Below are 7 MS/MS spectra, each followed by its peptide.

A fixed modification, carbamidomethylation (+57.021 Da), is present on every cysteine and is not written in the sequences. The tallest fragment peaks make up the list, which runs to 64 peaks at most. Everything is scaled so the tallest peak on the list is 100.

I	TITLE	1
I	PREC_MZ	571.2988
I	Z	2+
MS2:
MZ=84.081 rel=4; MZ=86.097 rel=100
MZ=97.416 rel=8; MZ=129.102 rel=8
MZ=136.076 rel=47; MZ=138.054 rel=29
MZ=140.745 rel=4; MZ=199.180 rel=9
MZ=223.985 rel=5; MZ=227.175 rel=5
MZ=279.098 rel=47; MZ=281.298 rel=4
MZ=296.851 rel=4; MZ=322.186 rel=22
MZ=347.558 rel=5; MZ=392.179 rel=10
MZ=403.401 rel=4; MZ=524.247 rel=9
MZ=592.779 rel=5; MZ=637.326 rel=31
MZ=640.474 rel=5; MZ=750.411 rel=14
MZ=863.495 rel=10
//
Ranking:
* YDLIISDFR, secure, 99%
PTMs: none; Neutral mass: 1140.583 Da; Residues whose order the peaks leave open: Y1-D2, S6-D7, F8-R9
Ion assignments:
y2	322.186
y4	524.247
y5	637.326
y6	750.411
y7	863.495
b2	279.098
b3	392.179
LI-CO internal	199.180
LI internal	227.175
immonium L/I	86.097
immonium Y	136.076

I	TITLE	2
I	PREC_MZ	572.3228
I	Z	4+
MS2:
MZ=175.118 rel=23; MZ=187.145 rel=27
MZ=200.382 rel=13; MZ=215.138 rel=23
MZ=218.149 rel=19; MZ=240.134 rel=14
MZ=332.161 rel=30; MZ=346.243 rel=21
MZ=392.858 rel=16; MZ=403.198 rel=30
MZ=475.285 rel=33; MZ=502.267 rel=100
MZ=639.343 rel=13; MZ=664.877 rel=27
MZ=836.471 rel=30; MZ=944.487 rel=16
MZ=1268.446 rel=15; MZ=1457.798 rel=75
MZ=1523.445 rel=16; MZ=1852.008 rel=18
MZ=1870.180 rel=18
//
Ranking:
* APYAVITLENIRDEIIEKAK, probable, 90%
PTMs: none; Neutral mass: 2285.262 Da; Residues whose order the peaks leave open: A1-Y3, T7-L8, N10-I16, A19-K20
Ion assignments:
y2	218.149
y3	346.243
y4	475.285
y11++	664.877
y12	1457.798
y14++	836.471
b3	332.161
b4	403.198
b5	502.267
IT-CO internal	187.145
IT internal	215.138

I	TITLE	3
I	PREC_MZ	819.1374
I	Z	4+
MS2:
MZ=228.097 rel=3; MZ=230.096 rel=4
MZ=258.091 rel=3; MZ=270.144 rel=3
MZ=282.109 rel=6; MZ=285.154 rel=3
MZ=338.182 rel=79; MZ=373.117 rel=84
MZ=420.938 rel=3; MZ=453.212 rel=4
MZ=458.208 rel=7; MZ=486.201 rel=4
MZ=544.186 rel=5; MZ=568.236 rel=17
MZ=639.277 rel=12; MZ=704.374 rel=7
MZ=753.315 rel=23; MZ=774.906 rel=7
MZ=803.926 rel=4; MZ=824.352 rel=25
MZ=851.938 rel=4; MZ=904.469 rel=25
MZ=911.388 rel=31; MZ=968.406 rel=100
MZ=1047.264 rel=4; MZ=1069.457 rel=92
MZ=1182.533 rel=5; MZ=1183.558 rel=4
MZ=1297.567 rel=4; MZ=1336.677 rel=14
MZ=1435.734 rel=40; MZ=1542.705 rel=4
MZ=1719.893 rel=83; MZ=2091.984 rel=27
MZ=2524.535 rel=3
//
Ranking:
* KAFKEHYPATYVIGNPCDITGSANADDYR, secure, 99%
PTMs: only the fixed ones; Neutral mass: 3272.520 Da; Residues whose order the peaks leave open: K1-Y7, P8-Y11, G14-N15, P16-C17, Y28-R29
Ion assignments:
y2	338.182
y3	453.212
y4	568.236
y5	639.277
y6	753.315
y7	824.352
y8	911.388
y9	968.406
y10	1069.457
y11	1182.533
y12	1297.567
b7	904.469
b11	1336.677
b12	1435.734
b13++	774.906
b15	1719.893
b18	2091.984
b15-NH3++	851.938
PC-CO internal	230.096
PC internal	258.091
PAT internal	270.144
IGN internal	285.154
PCD internal	373.117
PCDI internal	486.201

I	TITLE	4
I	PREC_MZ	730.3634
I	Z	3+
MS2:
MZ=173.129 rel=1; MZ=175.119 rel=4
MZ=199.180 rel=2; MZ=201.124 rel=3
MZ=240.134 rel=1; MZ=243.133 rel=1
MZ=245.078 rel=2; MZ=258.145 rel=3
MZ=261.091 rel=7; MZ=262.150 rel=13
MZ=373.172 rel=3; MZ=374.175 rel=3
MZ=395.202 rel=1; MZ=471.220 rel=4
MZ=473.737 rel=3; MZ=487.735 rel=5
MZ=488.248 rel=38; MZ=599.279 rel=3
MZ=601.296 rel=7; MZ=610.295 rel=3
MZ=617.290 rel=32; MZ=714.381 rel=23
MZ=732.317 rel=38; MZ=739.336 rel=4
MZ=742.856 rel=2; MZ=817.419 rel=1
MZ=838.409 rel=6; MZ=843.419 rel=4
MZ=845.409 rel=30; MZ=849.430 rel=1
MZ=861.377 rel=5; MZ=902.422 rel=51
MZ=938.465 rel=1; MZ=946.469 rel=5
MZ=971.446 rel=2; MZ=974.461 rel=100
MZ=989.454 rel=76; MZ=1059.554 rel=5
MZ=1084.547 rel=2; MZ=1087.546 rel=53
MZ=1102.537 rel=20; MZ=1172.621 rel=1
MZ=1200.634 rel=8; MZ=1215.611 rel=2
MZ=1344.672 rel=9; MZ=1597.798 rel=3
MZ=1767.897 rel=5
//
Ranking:
* SRDEILMEILSGLDEPESR, secure, 99%
PTMs: none; Neutral mass: 2188.068 Da; Residues whose order the peaks leave open: S1-I5, P16-E17
Ion assignments:
y1	175.119
y2	262.150
y4	488.248
y5	617.290
y6	732.317
y8	902.422
y9	989.454
y10	1102.537
y11	1215.611
b5	601.296
b6	714.381
b7	845.409
b8	974.461
b8++	487.735
b9	1087.546
b10	1200.634
b12	1344.672
y4-NH3	471.220
y5-H2O	599.279
y9-H2O	971.446
a7	817.419
a8	946.469
a9	1059.554
LS-CO internal	173.129
LS internal	201.124
LSG-H2O internal	240.134
EI internal	243.133
DE internal	245.078
LSG internal	258.145
ME internal	261.091
SGLD internal	373.172
LME internal	374.175

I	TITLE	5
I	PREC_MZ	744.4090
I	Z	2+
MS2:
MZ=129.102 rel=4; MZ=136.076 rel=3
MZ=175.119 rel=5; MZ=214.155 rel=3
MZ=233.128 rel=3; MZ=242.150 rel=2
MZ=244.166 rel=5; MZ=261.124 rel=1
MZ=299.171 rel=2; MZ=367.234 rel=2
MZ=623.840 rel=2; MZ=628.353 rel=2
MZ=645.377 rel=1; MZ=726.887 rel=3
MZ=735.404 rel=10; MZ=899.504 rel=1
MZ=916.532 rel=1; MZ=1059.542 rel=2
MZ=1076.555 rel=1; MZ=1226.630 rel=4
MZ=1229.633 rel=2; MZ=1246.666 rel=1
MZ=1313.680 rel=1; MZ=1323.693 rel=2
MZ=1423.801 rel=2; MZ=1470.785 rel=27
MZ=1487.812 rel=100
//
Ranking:
* QLGLCSAIAATARR, probable, 90%
PTMs: only the fixed ones; Neutral mass: 1486.803 Da; Residues whose order the peaks leave open: Q1-L2, S6-I8, A9-R13
Ion assignments:
y1	175.119
y6	645.377
y9	916.532
y10	1076.555
y12	1246.666
y12++	623.840
b2	242.150
b3	299.171
y6-NH3	628.353
y9-NH3	899.504
y10-NH3	1059.542
y12-NH3	1229.633
a2	214.155
p-H2O++	735.404
p	1487.812

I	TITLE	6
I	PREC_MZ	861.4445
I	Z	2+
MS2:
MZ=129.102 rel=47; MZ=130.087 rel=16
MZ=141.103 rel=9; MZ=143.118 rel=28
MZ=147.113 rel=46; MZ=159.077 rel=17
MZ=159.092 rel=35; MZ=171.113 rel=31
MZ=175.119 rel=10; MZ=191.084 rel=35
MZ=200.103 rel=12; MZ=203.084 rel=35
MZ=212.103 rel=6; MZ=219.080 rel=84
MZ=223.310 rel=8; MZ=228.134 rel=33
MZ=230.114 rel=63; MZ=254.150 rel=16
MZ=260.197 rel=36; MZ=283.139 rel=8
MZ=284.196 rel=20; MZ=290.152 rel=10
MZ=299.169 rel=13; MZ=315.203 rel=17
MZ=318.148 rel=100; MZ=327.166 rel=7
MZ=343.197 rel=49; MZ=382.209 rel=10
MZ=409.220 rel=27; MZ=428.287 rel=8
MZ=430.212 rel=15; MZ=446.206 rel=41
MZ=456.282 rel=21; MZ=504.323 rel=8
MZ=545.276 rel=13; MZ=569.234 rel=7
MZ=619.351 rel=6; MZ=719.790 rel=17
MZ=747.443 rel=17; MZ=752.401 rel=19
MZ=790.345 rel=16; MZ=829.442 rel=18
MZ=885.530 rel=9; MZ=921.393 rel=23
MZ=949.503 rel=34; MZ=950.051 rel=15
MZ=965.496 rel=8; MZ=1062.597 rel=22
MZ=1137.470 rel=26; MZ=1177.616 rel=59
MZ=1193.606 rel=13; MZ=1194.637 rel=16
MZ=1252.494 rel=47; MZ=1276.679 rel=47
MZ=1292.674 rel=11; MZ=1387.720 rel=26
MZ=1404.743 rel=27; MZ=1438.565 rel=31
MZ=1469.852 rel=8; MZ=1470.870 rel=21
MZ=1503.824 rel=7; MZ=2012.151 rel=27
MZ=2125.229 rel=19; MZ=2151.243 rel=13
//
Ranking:
* M[Oxidation]AVQVDISDKDMLLK, secure, 99%
PTMs: oxidation on M1; Neutral mass: 1720.874 Da; Residues whose order the peaks leave open: M1-A2, S8-D9, M12-L13
Ion assignments:
y1	147.113
y2	260.197
y4	504.323
y5	619.351
y6	747.443
y8	949.503
y9	1062.597
y10	1177.616
y11	1276.679
y12	1404.743
y13	1503.824
y13++	752.401
b2	219.080
b3	318.148
b4	446.206
b5	545.276
y1-H2O	129.102
y1-NH3	130.087
y12-NH3	1387.720
b3-CH4SO	254.150
b4-CH4SO	382.209
a2	191.084
a3	290.152
p-CH4SO++	829.442
AV-CO internal	143.118
AV internal	171.113
VQ internal	228.134
AVQ internal	299.169

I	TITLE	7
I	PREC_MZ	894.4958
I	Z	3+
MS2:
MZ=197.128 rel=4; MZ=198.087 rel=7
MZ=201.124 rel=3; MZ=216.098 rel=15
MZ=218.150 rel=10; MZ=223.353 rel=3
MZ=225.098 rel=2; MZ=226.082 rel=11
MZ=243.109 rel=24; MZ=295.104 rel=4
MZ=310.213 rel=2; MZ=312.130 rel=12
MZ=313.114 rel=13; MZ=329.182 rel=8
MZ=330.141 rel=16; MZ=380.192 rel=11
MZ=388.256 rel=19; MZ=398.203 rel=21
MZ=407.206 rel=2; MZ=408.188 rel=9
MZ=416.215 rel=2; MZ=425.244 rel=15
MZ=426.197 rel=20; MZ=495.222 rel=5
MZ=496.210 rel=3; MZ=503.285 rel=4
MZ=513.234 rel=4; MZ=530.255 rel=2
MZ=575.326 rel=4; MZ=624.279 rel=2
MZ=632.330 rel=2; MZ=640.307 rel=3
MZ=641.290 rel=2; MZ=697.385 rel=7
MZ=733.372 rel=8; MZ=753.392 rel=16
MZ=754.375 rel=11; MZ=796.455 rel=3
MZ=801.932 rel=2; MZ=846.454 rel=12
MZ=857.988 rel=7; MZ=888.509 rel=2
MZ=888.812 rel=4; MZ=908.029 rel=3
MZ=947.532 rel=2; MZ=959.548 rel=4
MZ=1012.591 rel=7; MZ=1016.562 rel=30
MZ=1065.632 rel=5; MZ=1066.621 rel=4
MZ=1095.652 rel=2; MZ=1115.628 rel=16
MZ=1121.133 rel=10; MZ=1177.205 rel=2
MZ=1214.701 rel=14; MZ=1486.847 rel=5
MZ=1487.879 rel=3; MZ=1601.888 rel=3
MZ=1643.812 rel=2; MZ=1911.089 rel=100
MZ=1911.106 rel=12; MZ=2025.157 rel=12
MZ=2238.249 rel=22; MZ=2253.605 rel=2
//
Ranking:
* QNSISQIPVLDGSKVVGILTEDGLAK, secure, 99%
PTMs: none; Neutral mass: 2680.466 Da; Residues whose order the peaks leave open: Q1-N2, I4-S5, P8-V9, G12-K14, G23-L24, A25-K26
Ion assignments:
y2	218.150
y4	388.256
y5	503.285
y6	632.330
y7	733.372
y8	846.454
y9	959.548
y10	1016.562
y11	1115.628
y12	1214.701
y15	1486.847
y16	1601.888
y17++	857.988
y19	1911.089
y20++	1012.591
b2	243.109
b3	330.141
b5	530.255
y2-NH3	201.124
y19-NH3++	947.532
b2-H2O	225.098
b2-NH3	226.082
b3-H2O	312.130
b3-NH3	313.114
b4-NH3	426.197
b5-NH3	513.234
b6-H2O	640.307
b6-NH3	641.290
b7-H2O	753.392
b7-NH3	754.375
p-H2O+++	888.509
p-NH3+++	888.812
PV internal	197.128
SQ-H2O internal	198.087
SQ internal	216.098
IPV internal	310.213
ISQ internal	329.182
SISQ internal	416.215
PVLD internal	425.244

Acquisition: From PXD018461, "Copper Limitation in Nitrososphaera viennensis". The sample analysed here came from Nitrososphaera viennensis EN76. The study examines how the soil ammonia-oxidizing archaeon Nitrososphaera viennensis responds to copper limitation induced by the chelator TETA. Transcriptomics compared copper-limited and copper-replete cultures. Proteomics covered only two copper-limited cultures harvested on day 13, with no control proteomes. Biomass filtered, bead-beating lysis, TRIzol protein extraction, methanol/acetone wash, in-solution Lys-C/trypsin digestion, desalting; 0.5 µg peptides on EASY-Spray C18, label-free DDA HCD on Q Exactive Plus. Proteins were proteolysed with trypsin. Source instrument: Q Exactive Plus. The peak lists were processed by MaxQuant, which moves fragments of known charge to their 1+ m/z.